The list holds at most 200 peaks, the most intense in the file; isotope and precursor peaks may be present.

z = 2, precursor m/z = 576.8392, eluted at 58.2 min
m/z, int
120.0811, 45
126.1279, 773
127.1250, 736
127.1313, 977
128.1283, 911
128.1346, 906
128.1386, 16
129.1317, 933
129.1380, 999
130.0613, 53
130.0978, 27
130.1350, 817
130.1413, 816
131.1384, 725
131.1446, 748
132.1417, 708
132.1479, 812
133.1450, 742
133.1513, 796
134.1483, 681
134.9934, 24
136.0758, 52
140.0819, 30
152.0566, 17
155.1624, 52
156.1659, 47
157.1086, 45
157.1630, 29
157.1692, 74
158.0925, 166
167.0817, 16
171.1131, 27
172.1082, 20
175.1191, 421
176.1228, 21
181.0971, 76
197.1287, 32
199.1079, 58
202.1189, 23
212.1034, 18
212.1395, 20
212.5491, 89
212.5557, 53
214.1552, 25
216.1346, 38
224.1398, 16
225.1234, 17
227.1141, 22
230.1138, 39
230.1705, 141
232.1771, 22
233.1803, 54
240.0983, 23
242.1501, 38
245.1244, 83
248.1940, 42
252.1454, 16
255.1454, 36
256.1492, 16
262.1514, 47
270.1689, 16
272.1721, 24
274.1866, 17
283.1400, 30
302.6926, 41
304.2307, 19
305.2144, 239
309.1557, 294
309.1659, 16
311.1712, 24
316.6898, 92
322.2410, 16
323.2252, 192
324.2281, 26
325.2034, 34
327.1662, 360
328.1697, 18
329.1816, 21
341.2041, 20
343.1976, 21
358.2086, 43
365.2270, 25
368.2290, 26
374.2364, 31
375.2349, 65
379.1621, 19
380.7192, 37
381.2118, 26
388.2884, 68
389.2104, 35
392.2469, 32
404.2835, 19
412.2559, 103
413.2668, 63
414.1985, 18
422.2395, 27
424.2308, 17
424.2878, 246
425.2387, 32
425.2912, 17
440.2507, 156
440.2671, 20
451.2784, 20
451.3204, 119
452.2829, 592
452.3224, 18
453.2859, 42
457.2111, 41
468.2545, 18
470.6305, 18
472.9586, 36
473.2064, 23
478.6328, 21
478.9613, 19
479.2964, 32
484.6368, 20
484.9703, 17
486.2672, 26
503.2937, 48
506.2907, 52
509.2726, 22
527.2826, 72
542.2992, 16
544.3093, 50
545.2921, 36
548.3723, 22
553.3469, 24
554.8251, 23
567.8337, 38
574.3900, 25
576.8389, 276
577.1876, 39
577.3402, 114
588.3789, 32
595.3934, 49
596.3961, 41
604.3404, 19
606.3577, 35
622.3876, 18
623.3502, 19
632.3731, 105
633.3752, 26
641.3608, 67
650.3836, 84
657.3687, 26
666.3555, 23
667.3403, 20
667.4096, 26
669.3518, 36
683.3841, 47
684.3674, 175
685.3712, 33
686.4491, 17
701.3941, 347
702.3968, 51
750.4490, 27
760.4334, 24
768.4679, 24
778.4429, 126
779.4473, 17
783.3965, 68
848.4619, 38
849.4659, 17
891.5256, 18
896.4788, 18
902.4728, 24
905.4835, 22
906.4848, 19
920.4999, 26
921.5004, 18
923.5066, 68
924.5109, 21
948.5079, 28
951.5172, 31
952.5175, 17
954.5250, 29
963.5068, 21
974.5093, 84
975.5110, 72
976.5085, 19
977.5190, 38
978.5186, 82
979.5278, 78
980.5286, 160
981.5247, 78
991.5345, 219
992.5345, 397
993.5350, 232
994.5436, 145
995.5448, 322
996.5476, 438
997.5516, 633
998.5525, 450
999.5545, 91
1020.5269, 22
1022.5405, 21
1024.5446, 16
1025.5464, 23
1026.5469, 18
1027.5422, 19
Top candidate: (tmtpro)-FPTQLSR [near certain]
Chemical formula: C46[13C]7H86N12[15N]2O14
Explained intensity: 70%
Cleavages seen: 6 of 6
Taxon: Mus musculus
Ion assignments: 175.1191 y1, 262.1514 y2, 375.2349 y3, 503.2937 y4, 604.3404 y5, 701.3941 y6, 452.2829 b1, 650.3836 b3, 778.4429 b4, 891.5256 b5, 157.1086 y1-H2O, 158.0925 y1-NH3, 245.1244 y2-NH3, 358.2086 y3-NH3, 486.2672 y4-NH3, 683.3841 y6-H2O, 684.3674 y6-NH3, 632.3731 b3-H2O, 760.4334 b4-H2O, 424.2878 a1, 622.3876 a3, 750.4490 a4, 567.8337 prec-H2O 2+, 576.8389 prec 2+, 309.1557 int. PTQ-H2O, 311.1712 int. QLS-H2O, 327.1662 int. PTQ, 329.1816 int. QLS, 343.1976 int. TQL, 440.2507 int. PTQL, 527.2826 int. PTQLS, 120.0811 immonium F, 305.2144 tag ion, 126.1279 reporter, 127.1250 reporter, 127.1313 reporter, 128.1283 reporter, 128.1346 reporter, 128.1386 reporter, 129.1317 reporter, 129.1380 reporter, 130.1350 reporter, 130.1413 reporter, 131.1384 reporter, 131.1446 reporter, 132.1417 reporter, 132.1479 reporter, 133.1450 reporter, 133.1513 reporter, 134.1483 reporter, 176.1228 y1 iso1, 328.1697 int. PTQ iso1, 425.2912 a1 iso1, 453.2859 b1 iso1, 577.3402 prec 2+ iso1, 633.3752 b3-H2O iso1, 685.3712 y6-NH3 iso1, 702.3968 y6 iso1, 779.4473 b4 iso1

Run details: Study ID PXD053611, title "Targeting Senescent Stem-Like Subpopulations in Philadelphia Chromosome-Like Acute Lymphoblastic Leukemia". Origin (species): Mus musculus. Sample conditions: run type: fraction series; material: leukemia cells from xenograft; health: CRLF2-rearranged Ph-like B-cell acute lymphoblastic leukemia; treatment: ruxolitinib in vivo; extract: TiO2 phosphopeptide enrichment; mixed channels: ruxolitinib 0, 3, 7, 28, 56 days in two xenograft models; fraction: 20. Proteins were subjected to digestion with trypsin. The mass spectrometer used was Q Exactive HF, with HCD as the fragmentation method.